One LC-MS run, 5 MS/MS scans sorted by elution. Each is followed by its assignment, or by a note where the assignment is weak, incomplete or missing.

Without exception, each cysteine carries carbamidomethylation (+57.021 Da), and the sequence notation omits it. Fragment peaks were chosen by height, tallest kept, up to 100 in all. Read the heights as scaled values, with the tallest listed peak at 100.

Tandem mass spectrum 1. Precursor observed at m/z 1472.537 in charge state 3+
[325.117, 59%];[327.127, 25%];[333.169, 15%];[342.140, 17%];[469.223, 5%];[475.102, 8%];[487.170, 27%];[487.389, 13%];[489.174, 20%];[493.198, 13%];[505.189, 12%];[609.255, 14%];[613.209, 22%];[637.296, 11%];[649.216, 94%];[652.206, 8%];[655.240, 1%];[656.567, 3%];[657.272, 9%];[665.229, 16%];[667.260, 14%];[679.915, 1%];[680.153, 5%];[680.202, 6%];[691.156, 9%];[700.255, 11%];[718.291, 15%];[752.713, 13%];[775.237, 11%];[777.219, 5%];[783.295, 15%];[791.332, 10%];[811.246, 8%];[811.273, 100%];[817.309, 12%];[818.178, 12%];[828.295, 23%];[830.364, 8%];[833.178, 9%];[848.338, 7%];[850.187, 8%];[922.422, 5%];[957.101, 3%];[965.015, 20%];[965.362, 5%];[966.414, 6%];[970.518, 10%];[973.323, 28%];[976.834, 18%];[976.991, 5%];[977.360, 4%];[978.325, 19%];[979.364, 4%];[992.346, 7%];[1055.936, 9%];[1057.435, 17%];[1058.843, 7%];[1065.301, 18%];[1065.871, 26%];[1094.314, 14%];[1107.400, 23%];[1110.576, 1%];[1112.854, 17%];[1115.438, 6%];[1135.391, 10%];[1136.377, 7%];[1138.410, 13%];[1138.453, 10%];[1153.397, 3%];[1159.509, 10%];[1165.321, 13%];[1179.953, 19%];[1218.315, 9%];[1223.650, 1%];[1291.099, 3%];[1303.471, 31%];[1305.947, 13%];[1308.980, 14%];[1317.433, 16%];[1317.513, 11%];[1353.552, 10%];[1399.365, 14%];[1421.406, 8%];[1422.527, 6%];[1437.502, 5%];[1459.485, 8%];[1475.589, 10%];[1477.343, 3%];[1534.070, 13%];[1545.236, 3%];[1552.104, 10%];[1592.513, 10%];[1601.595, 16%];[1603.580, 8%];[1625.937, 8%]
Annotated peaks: nothing assigned
First choice: not identified

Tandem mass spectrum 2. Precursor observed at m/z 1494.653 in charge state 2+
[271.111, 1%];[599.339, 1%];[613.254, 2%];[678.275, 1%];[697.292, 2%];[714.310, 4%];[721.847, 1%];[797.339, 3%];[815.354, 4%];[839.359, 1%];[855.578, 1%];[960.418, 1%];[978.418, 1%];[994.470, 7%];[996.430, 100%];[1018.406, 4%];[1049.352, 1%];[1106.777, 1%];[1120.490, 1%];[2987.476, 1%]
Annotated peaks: nothing assigned
First choice: no peptide assigned

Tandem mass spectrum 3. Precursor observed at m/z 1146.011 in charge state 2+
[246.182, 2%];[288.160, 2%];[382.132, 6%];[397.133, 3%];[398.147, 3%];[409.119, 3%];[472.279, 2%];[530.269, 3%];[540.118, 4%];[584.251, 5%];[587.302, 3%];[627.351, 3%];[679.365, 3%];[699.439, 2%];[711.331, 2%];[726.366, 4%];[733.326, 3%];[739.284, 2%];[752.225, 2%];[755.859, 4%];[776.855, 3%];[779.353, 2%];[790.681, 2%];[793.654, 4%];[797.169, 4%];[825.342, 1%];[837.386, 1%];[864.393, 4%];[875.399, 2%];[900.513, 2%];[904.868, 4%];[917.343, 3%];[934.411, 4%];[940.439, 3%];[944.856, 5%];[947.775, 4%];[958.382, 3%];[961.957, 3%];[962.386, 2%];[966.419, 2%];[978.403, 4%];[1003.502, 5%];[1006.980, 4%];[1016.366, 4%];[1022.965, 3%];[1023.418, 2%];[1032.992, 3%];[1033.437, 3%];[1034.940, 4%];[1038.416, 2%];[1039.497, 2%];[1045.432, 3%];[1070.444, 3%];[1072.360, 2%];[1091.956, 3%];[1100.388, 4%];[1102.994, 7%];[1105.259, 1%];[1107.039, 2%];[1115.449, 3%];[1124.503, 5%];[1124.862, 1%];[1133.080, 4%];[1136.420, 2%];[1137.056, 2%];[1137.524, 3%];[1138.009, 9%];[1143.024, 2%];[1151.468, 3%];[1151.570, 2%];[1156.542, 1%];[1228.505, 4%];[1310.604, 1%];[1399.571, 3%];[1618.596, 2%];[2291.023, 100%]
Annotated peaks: nothing assigned
First choice: not identified

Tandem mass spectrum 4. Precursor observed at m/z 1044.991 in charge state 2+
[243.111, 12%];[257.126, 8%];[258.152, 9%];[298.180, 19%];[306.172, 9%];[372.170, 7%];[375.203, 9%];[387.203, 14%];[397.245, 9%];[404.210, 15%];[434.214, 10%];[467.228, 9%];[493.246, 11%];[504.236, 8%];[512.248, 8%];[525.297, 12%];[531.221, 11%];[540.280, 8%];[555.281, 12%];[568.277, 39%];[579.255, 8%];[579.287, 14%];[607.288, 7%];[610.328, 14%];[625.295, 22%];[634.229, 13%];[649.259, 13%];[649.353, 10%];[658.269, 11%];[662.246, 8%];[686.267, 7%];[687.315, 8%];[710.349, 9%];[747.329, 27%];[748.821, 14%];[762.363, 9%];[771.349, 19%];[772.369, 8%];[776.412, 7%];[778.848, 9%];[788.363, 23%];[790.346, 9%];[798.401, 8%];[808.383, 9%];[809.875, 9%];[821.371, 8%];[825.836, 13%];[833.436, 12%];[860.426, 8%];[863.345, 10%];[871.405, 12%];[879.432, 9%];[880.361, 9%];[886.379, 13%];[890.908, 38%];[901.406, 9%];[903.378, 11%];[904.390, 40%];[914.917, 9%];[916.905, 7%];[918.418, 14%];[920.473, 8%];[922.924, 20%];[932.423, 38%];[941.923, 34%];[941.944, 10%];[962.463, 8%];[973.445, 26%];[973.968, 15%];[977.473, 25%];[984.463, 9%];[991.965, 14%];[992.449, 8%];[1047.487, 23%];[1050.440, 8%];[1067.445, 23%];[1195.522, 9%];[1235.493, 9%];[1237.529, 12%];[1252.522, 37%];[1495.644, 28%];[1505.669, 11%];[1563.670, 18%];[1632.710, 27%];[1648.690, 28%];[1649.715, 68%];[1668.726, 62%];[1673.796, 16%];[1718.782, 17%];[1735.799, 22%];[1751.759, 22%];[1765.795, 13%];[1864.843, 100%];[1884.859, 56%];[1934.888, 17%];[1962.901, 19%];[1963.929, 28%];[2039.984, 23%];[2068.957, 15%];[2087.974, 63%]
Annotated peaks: nothing assigned
First choice: no peptide assigned

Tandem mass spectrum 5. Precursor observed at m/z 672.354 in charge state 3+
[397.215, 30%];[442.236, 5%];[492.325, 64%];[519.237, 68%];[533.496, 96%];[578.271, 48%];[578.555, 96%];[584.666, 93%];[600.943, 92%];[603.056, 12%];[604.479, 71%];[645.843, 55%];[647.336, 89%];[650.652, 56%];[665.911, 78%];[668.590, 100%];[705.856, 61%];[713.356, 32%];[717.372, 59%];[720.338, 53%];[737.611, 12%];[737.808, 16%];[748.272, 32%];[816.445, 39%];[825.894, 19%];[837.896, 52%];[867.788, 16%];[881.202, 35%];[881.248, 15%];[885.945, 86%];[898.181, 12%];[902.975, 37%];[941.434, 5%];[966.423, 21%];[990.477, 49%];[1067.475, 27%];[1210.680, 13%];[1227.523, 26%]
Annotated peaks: nothing assigned
First choice: no reliable match

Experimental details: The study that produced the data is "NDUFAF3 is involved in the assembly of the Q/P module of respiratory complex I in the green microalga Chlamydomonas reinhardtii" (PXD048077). Sample species: Chlamydomonas reinhardtii. The study asks how mitochondrial complex I, including the ferredoxin bridge and carbonic anhydrase domain, is assembled in Chlamydomonas reinhardtii, focusing on the assembly factor NDUFAF3. Mitochondria from a strain with C-terminally 3xFLAG-tagged NDUFAF3 were used for anti-FLAG immunoprecipitations, compared with wild-type mitochondria. Protein G immunoprecipitations with or without TYKY antibodies were also run, and interacting proteins were identified by mass spectrometry. Sample conditions: material: purified mitochondria; extract: immunoprecipitation eluate. The proteins underwent trypsin digestion. Analysis was carried out on Q Exactive.